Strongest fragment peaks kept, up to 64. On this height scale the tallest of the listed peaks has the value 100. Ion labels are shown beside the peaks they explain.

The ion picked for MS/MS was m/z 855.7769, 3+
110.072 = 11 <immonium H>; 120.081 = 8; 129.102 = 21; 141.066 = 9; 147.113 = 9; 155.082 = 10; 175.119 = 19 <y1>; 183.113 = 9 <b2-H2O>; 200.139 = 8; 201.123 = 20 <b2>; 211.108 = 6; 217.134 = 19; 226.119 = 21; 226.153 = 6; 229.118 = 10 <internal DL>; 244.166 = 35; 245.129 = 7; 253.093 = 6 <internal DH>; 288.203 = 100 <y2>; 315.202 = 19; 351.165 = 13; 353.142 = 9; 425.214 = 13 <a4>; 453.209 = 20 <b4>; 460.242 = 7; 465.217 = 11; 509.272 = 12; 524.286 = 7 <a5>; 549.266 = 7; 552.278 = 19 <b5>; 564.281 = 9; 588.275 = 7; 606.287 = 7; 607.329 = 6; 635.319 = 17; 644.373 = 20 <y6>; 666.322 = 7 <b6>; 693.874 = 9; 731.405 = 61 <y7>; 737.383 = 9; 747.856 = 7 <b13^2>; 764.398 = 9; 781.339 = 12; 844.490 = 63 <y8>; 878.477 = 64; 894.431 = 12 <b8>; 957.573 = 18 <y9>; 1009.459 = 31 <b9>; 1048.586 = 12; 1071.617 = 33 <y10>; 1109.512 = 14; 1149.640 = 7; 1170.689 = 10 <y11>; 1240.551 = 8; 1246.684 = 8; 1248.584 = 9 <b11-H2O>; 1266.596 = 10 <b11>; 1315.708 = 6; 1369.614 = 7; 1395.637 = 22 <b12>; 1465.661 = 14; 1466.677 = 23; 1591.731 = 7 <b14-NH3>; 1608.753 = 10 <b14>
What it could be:
#1 VTDHVNDLDKEEVNIISGALDLR: 99%
Mods: none; Elemental formula: C109H181N31O40; Theoretical neutral mass: 2564.3082 Da; Error: +0.3 ppm; Matched intensity: 53%; Backbone bonds with an ion: 15 of 22; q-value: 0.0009; Observed mass: 2564.309 Da

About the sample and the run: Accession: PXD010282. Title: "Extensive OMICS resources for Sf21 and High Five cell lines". The study covers Spodoptera frugiperda and Trichoplusia ni. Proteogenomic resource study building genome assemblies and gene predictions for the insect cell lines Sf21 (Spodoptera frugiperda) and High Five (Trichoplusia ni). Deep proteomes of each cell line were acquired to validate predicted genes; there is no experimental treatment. The sample: strain: Sf21; material: cells; extract: tryptic peptides, high pH reversed-phase prefractionated; method: MaxQuant Andromeda peak list, HCD FTMS. The digest was prepared with trypsin. The software merged each recognised isotope cluster into one peak at charge 1.